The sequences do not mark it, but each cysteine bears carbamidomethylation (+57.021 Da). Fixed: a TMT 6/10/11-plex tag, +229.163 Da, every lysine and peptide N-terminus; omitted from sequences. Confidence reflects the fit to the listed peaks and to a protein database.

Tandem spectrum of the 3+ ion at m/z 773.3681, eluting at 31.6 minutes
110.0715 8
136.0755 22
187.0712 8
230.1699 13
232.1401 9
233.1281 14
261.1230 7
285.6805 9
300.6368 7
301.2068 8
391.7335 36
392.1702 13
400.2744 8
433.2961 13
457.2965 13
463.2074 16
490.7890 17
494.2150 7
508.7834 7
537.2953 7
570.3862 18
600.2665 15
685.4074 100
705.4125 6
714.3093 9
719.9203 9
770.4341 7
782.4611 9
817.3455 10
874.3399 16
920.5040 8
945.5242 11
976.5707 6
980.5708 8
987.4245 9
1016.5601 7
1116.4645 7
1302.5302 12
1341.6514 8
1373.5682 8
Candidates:
  AVGLDPYAGEELCNHACGR | firm, 99%
Precursor error: +1.8 ppm; Intensity explained: 73%; Bonds covered: 16 of 18; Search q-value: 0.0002; Neutral mass: 2317.082 Da
Marked peaks:
110.0715 8 imm H
136.0755 22 imm Y
187.0712 8 int GE
230.1699 13 tag ion
232.1401 9 y2
233.1281 14 int PY-CO
261.1230 7 int PY
285.6805 9 unknown
300.6368 7 y5(2+)
301.2068 8 b1
391.7335 36 unknown
392.1702 13 y3
400.2744 8 b2
433.2961 13 unknown
457.2965 13 b3
463.2074 16 y4
490.7890 17 unknown
494.2150 7 y8(2+)
508.7834 7 unknown
537.2953 7 unknown
570.3862 18 b4
600.2665 15 y5
685.4074 100 b5
705.4125 6 unknown
714.3093 9 y6
719.9203 9 unknown
770.4341 7 unknown
782.4611 9 b6
817.3455 10 y14(2+)
874.3399 16 y7
920.5040 8 unknown
945.5242 11 b7
976.5707 6 unknown
980.5708 8 unknown
987.4245 9 y8
1016.5601 7 b8
1116.4645 7 y9
1302.5302 12 y11
1341.6514 8 unknown
1373.5682 8 y12

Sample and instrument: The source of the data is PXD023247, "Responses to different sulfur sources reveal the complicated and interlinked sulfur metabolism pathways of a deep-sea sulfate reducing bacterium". Organism: Oceanidesulfovibrio marinus. Recorded for this sample: run type: fraction series; strain: CS1; material: cells. The digest was prepared with trypsin. Fragmentation by HCD; spectra measured on Q Exactive Plus.